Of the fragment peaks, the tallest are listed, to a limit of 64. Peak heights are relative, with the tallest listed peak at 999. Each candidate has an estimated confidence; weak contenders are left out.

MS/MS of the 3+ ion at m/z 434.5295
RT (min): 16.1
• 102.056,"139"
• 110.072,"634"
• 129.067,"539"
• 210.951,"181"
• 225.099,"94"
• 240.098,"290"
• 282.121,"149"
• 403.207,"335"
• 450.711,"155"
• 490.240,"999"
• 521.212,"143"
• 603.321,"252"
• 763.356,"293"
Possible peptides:
#1 EQGSHC(+57.02)ISGNGR - 0.90
Modified residues: carbamidomethylation on C6
Chemical formula: C49H80N20O20S
Mass error: +6.8 ppm
Share of listed intensity explained: 83%
Bonds covered: 5 of 11
Protein's organism: Equus caballus
Stretches of unproven order: E1-S4, G9-R12
Peaks accounted for:
• 102.056,"139" a1
• 110.072,"634" imm H
• 129.067,"539" none
• 210.951,"181" none
• 225.099,"94" int(SH)
• 240.098,"290" b2-H2O
• 282.121,"149" int(GSH)
• 403.207,"335" y4
• 450.711,"155" y8^2
• 490.240,"999" y5
• 521.212,"143" b5-H2O
• 603.321,"252" y6
• 763.356,"293" y7

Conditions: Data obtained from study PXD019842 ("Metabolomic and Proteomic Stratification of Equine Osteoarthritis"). Sample: Equus caballus. Sample details: material: synovial fluid; extract: ProteoMiner depleted. Peptides were produced with trypsin as the protease. MS instrument: Q Exactive.